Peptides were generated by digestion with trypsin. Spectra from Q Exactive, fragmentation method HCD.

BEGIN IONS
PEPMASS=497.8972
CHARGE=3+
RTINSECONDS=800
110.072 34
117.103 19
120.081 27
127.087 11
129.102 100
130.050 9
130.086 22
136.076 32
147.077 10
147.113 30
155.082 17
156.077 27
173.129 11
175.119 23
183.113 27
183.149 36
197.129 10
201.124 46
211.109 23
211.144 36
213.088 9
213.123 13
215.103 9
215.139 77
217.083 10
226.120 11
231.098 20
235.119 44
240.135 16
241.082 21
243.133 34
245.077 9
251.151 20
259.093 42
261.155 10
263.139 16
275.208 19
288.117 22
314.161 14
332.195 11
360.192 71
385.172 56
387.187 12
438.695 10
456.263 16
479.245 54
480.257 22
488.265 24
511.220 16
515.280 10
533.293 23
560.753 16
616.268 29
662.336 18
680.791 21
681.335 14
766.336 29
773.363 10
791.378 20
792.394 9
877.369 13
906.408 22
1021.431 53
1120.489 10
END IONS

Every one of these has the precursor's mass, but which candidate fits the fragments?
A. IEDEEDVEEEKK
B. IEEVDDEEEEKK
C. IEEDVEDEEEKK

Final answer: B, IEEVDDEEEEKK. How many b and y ions match? 5 for A, 11 for B and 8 for C.

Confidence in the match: 99%
Annotation:
* 147.113 = y1
* 275.208 = y2
* 533.293 = y4
* 662.336 = y5
* 791.378 = y6
* 906.408 = y7
* 1021.431 = y8
* 511.220 = y8++
* 1120.489 = y9
* 560.753 = y9++
* 243.133 = b2
* 129.102 = y1-H2O
* 130.086 = y1-NH3
* 515.280 = y4-H2O
* 773.363 = y6-H2O
* 387.187 = y6-H2O++
* 616.268 = y10-H2O++
* 680.791 = y11-H2O++
* 215.139 = a2